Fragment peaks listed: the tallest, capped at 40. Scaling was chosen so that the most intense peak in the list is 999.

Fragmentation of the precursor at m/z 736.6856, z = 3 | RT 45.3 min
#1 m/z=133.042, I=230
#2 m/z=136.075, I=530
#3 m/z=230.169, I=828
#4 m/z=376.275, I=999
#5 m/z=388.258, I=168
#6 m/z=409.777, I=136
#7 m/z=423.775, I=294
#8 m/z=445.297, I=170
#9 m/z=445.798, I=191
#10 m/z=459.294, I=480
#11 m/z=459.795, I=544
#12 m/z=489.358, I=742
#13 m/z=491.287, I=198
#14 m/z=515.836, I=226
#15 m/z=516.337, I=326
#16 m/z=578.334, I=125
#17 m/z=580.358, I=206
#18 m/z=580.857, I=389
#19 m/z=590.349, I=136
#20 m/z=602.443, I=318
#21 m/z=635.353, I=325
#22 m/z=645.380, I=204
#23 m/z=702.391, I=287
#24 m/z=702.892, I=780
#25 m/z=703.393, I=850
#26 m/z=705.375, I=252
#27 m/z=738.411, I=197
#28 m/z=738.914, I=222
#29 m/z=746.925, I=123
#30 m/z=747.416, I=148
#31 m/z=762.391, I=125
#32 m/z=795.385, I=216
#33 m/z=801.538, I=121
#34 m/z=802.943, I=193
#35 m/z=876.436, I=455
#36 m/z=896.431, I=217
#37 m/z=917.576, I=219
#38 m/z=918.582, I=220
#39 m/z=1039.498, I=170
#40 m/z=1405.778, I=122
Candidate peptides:
1. (tmt)-FNVDGNYC(cam)LTC(cam)GSDK(tmt) | 0.99
Mods: a TMT 6/10/11-plex tag on the N-terminus, carbamidomethylation on C8, carbamidomethylation on C11 and a TMT 6/10/11-plex tag on K15
Elemental formula: C88[13C]8H148N22[15N]2O31S2
Explained intensity: 38%
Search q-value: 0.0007
Protein match: WD repeat domain-containing protein 83 (WDR83, Q9BRX9)
Location: 33-47
Observed mass: 2207.035 Da
Order not fixed by the main ion series: F1-N2, C8-L9, S13-D14
Explained peaks:
immonium C(cam): 133.042
immonium Y: 136.075
cleaved tag: 230.169
y1+: 376.275
b2+: 491.287
y3+: 578.334
b3+: 590.349
y4+: 635.353
b4+: 705.375
b5+: 762.391
y5+: 795.385
b6+: 876.436
y6+: 896.431
b7+: 1039.498

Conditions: Sample: Homo sapiens. Proteins were cut into peptides with trypsin. Instrument: Orbitrap Fusion (fragmentation by HCD).